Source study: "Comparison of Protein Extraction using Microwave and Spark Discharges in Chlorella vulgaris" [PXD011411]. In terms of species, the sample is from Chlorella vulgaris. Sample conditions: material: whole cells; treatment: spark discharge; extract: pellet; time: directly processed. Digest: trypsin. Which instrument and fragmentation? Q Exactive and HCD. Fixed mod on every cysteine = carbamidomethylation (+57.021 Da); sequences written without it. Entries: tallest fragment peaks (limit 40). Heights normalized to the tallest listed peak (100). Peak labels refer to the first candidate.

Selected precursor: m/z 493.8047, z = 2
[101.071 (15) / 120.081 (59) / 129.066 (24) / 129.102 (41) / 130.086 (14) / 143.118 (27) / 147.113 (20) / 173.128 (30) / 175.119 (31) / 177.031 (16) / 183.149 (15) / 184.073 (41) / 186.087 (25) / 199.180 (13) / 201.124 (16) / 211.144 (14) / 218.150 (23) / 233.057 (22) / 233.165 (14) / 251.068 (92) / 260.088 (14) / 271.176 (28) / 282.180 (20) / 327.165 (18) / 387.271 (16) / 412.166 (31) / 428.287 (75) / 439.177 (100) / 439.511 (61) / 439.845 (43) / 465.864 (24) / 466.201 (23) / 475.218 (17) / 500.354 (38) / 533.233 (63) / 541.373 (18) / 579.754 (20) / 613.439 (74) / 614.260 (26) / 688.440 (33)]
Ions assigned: y1 +K at 147.113, y2 +A at 218.150, y4 +PL at 428.287, y5 +L at 541.373, y6 +F at 688.440, b2 +AG at 129.066, b3 +G at 186.087, y1-18 at 129.102, y1-17 at 130.086, y2-17 at 201.124, a2 at 101.071, int. PLA at 282.180, imm(F) at 120.081
Best candidate: AGGLFLPLAK
Confidence: firm, 99%
Could also be: n/a
Theoretical neutral mass: 985.5961 Da; Precursor mass error: -1.2 ppm; Matched intensity: 30%; Cleavages seen: 7 of 9; Organism: Chlorella vulgaris